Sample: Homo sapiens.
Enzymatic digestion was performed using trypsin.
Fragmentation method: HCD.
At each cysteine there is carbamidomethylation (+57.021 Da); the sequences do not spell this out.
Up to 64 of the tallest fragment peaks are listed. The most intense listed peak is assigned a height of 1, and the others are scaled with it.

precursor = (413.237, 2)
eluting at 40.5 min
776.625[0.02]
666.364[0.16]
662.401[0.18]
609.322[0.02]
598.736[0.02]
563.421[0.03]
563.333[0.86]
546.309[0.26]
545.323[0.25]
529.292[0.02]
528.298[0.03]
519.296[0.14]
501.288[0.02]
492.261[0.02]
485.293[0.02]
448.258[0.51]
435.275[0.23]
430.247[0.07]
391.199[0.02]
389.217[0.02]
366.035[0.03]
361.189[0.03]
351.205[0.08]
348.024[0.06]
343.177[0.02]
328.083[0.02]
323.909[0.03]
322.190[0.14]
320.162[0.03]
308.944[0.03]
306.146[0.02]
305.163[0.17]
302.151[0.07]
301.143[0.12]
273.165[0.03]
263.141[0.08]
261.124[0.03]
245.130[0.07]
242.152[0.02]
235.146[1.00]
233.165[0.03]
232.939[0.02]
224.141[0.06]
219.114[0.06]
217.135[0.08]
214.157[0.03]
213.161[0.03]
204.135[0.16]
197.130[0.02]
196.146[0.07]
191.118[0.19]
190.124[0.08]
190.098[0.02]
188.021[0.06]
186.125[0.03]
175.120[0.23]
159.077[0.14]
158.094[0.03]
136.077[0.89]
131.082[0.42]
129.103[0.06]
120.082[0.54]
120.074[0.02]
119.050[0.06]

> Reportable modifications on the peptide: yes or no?
No, none.

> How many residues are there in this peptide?
Peptide length = 6 residues.

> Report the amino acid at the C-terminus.
Arginine (R).

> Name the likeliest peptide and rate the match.
YVQIFR (98%)

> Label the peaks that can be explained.
imm(F) 120.082
imm(Y) 136.077
y1-NH3 158.094
y1 175.120
QI-CO internal 214.157
a2 235.146
QI internal 242.152
b2-H2O 245.130
b2 263.141
y2-NH3 305.163
y2 322.190
b3 391.199
y3 435.275
y4-H2O 545.323
y4-NH3 546.309
y4 563.333
y5 662.401

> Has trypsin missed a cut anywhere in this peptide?
No, none.